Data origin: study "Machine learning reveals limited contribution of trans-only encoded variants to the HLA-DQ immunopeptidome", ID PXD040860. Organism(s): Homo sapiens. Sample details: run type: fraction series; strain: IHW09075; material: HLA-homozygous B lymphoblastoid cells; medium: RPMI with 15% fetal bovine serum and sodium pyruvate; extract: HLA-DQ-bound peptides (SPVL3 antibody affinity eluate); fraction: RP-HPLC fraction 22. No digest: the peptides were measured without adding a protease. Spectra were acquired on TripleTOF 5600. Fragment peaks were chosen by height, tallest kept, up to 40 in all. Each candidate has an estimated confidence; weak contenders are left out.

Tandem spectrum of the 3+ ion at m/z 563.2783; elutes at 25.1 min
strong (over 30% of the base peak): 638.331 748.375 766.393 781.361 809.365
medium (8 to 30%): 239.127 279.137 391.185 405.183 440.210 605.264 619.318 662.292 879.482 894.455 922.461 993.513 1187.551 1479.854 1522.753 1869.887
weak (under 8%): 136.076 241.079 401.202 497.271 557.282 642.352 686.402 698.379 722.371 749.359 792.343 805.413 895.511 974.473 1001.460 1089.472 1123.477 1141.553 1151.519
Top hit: DGRFEGFIQTRGGTF
P(correct): 0.99
Mass error: +1.0 ppm
Explained intensity: 67%
Bonds covered: 7 of 14
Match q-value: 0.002
Source protein: Disintegrin and metalloproteinase domain-containing protein 10 (ADAM10, O14672)
Protein positions: 121-135
Stretches of unproven order: D1-E5, R11-T14
Annotated peaks: 638.331 is y6+, 766.393 is y7+, 879.482 is y8+, 605.264 is b5+, 662.292 is b6+, 809.365 is b7+, 405.183 is b7++, 922.461 is b8+, 1151.519 is b10+, 1522.753 is b14+, 748.375 is y7-H2O+, 749.359 is y7-NH3+, 792.343 is b7-NH3+, 781.361 is a7+, 894.455 is a8+, 557.282 is precursor-H2O+++